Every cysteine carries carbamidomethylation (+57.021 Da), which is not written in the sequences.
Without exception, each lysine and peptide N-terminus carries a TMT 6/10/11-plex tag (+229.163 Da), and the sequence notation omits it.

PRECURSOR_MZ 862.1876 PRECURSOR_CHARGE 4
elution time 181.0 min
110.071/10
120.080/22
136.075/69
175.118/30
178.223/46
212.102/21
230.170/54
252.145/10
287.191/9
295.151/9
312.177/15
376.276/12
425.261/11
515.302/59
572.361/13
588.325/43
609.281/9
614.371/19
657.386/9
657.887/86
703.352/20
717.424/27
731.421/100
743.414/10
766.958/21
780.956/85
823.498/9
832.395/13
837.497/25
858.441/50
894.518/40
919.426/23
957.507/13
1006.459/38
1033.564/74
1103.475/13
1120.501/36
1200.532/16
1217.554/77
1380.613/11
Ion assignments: 110.071 imm. H | 120.080 imm. F | 136.075 imm. Y | 175.118 y1 | 212.102 int PN | 230.170 cleaved tag | 287.191 b1 | 295.151 y2-17 | 312.177 y2 | 425.261 y3 | 515.302 b3 | 572.361 int DVK | 588.325 y4 | 609.281 y10(2+) | 614.371 b4 | 657.887 b8(2+) | 703.352 y5 | 731.421 b9(2+) | 743.414 b5 | 780.956 b10(2+) | 832.395 y6 | 837.497 b11(2+) | 858.441 b6 | 894.518 b12(2+) | 919.426 y7 | 957.507 b7 | 1006.459 y8 | 1033.564 b14(2+) | 1103.475 y9-17 | 1120.501 y9 | 1200.532 y10-17 | 1217.554 y10 | 1380.613 y11
Best hit: GLDVEDVKFVINYDYPNSSEDYIHR
Certainty: very high, 99%
Modified residues: only the fixed ones
Share of listed intensity explained: 89%
Bond coverage: 22 of 24
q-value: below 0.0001
Source protein: Probable ATP-dependent RNA helicase DDX5 (Ddx5, Q61656)
Stretches of unproven order: L2-D3, Y13-D14

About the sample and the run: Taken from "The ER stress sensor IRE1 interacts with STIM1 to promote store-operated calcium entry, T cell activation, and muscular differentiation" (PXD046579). This sample is of Mus musculus origin. Digestion protease: trypsin. Spectra were recorded on Orbitrap Fusion Lumos using HCD fragmentation.